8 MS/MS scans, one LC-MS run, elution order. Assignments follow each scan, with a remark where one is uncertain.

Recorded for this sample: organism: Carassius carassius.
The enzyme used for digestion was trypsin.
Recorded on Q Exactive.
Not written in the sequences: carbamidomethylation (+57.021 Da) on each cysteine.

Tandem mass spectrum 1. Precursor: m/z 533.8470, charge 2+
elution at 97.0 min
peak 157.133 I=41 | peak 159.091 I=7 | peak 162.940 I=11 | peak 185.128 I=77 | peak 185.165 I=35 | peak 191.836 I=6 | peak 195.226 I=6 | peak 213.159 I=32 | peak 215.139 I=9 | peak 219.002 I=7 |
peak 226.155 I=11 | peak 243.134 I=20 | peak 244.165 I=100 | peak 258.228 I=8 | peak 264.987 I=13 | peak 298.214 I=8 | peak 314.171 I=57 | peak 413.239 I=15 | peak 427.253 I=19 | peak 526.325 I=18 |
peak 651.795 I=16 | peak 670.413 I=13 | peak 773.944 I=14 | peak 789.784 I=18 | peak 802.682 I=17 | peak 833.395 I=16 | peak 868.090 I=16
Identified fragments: 244.17 y2; 670.41 y6; 185.13 b2; 298.21 b3; 226.16 y2-H2O; 157.13 a2; 314.17 internal LEA; 413.24 internal VLEA; 427.25 internal LEAL
Plausible peptides: {"IALVLEALPK": 0.65}

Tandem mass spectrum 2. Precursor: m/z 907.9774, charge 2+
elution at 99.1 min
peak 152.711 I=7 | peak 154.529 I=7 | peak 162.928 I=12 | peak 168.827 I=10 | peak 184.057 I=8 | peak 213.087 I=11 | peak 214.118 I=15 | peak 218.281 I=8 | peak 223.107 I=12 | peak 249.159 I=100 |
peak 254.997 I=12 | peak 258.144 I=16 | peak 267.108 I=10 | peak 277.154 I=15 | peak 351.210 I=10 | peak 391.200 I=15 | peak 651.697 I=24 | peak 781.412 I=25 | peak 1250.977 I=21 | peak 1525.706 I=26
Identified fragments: 781.41 y6; 277.15 b2; 391.20 b4; 258.14 y2-NH3; 249.16 a2; 214.12 internal GGV; 267.11 internal HE
Plausible peptides: {"YIGGVIFFHETLYQK": 0.60}

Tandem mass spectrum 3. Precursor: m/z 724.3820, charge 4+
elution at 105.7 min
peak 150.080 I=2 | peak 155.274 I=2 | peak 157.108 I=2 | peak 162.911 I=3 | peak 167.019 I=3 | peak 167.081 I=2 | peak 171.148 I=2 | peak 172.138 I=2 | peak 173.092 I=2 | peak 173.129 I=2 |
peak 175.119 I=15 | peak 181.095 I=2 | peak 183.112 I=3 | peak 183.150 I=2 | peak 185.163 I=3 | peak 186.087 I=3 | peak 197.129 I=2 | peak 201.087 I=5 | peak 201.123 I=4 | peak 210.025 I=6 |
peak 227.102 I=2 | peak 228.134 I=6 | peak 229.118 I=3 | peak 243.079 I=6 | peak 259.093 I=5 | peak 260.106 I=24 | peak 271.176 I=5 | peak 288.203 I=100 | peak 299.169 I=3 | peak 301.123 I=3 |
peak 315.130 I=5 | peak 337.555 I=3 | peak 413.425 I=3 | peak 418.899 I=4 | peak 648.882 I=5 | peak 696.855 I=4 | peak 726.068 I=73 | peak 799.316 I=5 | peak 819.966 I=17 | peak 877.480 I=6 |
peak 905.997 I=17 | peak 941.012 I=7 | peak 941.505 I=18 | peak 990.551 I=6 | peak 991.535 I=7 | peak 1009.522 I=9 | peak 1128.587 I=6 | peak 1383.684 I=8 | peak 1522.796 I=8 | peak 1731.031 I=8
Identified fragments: 175.12 y1; 288.20 y2; 941.01 y18^2+; 990.55 y19^2+; 260.11 b2; 157.11 y1-H2O; 271.18 y2-NH3; 243.08 b2-NH3; 228.13 internal VAG; 299.17 internal INA; 315.13 internal NAE
Plausible peptides: {"MQINAEEVVAGDLVEVKGGDRIPADLR": 0.60}

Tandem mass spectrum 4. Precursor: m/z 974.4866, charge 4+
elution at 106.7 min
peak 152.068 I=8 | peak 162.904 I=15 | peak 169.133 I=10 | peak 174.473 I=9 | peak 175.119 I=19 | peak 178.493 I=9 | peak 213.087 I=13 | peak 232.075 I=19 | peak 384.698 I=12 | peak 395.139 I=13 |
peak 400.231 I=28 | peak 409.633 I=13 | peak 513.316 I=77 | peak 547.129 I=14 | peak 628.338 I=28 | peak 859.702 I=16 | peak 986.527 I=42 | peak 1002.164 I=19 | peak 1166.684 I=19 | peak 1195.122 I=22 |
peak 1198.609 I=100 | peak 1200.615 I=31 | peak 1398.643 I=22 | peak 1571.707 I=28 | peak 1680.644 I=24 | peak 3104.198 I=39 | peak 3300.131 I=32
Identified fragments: 175.12 y1; 400.23 y4; 513.32 y5; 628.34 y6; 986.53 y10; 1198.61 y12; 232.08 b2; 395.14 b3; 213.09 internal PD
Plausible peptides: {"ACYLSLNPQKDETLETEKAQYTLPDGSTLDIGPAR": 0.60}

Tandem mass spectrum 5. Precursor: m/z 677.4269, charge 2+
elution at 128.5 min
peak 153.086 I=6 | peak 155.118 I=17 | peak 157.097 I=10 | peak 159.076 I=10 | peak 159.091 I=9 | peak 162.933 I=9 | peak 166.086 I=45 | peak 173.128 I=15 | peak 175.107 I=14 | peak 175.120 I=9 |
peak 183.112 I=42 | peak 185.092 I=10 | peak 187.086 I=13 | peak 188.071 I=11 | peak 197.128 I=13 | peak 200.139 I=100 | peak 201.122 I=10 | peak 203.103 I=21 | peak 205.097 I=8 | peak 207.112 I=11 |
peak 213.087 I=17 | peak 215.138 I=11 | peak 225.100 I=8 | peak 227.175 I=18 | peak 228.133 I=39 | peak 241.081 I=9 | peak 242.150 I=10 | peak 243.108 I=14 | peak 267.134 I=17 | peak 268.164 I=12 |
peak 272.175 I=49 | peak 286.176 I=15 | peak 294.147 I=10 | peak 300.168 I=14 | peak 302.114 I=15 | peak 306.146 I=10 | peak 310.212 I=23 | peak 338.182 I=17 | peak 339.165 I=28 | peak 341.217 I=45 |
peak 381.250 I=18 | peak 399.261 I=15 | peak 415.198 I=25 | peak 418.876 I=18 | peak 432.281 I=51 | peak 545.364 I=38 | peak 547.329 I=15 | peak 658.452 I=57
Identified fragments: 432.28 y4; 545.36 y5; 658.45 y6; 228.13 b2; 338.18 b3-H2O; 339.17 b3-NH3; 200.14 a2; 268.16 internal LTA-H2O; 286.18 internal LTA; 341.22 internal NLL; 399.26 internal ILTA
Plausible peptides: {"NLQNLLILTAIK": 0.60}

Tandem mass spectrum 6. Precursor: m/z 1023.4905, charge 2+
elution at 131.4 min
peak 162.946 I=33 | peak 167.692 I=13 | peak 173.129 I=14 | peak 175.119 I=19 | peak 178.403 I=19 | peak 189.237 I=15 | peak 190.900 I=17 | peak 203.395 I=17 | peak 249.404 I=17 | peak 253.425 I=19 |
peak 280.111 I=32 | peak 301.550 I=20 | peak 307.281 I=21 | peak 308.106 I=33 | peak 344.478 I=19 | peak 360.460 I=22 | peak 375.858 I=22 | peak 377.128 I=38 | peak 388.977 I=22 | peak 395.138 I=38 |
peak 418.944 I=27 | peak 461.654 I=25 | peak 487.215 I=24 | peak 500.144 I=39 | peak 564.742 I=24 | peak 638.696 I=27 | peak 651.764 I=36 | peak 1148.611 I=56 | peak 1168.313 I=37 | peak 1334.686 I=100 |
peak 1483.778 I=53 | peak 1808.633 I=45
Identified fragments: 175.12 y1; 1148.61 y12; 1334.69 y14; 308.11 b2; 395.14 b3; 377.13 b3-H2O; 280.11 a2
Plausible peptides: {"CFSFGIGEGASTALITGMAR": 0.85}
Matched intensity: 34% | Residues the ladder does not order: C1-F2, F4-I6, G7-E8, G9-A19

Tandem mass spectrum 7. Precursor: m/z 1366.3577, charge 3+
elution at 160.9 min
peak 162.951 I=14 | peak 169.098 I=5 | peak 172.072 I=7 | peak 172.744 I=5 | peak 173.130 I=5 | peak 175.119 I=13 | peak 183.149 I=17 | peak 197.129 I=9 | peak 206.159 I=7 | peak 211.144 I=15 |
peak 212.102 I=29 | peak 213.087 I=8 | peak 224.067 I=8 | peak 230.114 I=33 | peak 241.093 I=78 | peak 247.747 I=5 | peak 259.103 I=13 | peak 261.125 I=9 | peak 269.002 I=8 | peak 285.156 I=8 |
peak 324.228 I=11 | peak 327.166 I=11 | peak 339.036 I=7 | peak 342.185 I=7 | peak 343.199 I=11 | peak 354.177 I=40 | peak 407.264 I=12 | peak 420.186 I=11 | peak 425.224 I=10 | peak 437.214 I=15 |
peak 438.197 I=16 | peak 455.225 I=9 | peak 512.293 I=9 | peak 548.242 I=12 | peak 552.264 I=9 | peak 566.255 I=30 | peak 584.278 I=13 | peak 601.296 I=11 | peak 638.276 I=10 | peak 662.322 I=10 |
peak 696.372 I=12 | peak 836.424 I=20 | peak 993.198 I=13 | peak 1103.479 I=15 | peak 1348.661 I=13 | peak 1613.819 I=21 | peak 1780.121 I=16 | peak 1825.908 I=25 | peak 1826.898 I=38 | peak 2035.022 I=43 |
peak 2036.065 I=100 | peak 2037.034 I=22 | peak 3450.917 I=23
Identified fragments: 175.12 y1; 836.42 y7; 1613.82 y14; 1825.91 y16; 2036.07 y18; 172.07 b2; 259.10 b3; 601.30 b6; 241.09 b3-H2O; 354.18 b4-H2O; 455.23 b5-H2O; 584.28 b6-NH3; 696.37 b7-H2O; 285.16 internal GQV; 324.23 internal IPI; 343.20 internal ITQ; 1826.90 y16 iso1
Plausible peptides: {"NGSITQIPILTMPNDDITHPIPDLTGYITEGQVYVDR": 0.60}

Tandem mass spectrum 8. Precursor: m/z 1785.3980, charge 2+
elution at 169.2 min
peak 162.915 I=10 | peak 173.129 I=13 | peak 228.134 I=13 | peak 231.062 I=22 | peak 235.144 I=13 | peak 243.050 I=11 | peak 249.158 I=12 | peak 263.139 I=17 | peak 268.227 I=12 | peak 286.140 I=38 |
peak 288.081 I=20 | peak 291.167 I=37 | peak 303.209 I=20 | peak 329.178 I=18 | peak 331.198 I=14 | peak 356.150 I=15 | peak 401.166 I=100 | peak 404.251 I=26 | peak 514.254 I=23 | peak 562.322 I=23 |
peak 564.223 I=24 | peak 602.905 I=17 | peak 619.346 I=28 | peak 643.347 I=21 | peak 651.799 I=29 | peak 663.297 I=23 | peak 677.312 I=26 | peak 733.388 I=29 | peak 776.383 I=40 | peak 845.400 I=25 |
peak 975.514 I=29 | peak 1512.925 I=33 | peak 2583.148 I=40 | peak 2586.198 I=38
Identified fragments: 291.17 y3; 404.25 y4; 562.32 y6; 619.35 y7; 733.39 y8; 975.51 y10; 263.14 b2; 663.30 b6; 776.38 b7; 845.40 y9-NH3; 235.14 a2; 286.14 internal DGL; 288.08 internal DDG; 401.17 internal IDDG
Plausible peptides: {"VYIDDGLISLQVLEIGSDYLVCEIENGGTLGSK": 0.90}
Matched intensity: 52% | Residues the ladder does not order: V1-Y2, I3-G6, I8-E23, I24-E25, G28-T29, G31-K33